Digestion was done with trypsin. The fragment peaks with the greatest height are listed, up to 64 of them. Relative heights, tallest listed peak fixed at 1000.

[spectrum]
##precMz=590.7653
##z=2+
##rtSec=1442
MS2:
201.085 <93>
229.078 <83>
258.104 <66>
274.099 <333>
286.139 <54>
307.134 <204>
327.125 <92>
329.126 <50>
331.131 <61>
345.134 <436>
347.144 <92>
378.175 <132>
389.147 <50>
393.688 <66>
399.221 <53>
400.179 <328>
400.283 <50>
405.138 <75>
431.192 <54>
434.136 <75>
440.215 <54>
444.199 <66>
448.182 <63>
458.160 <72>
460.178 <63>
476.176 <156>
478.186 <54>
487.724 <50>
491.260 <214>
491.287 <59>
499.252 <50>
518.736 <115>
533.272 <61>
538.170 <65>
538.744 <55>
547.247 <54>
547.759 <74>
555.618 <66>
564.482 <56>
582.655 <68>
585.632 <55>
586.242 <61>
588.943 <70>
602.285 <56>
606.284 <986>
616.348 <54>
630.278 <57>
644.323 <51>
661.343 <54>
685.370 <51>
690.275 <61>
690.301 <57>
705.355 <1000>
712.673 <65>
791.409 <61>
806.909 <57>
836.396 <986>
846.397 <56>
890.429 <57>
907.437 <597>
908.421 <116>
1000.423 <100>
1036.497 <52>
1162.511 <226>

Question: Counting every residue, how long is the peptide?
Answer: Residues: 11.

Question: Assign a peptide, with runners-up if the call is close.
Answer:
1. SGEAMVDLAC(cam)K	confident, 99%

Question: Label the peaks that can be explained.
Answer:
378.175 y3
491.260 y4
606.284 y5
705.355 y6
836.396 y7
907.437 y8
518.736 y9++
547.247 y10++
274.099 b3
345.134 b4
476.176 b5
690.275 b7
538.744 y10-NH3++
327.125 b4-H2O
458.160 b5-H2O
448.182 a5
201.085 internal EA
258.104 internal GEA
389.147 internal GEAM
399.221 internal VDLA
431.192 internal EAMV
460.178 internal DLAC(cam)

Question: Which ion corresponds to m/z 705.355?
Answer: It is y6 at m/z 705.355: the last 6 residues (VDLACK), charge 1+.

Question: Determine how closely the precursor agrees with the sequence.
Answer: Theoretical m/z = 590.7705, thus error = -8.8 ppm.

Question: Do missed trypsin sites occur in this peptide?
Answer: No missed sites.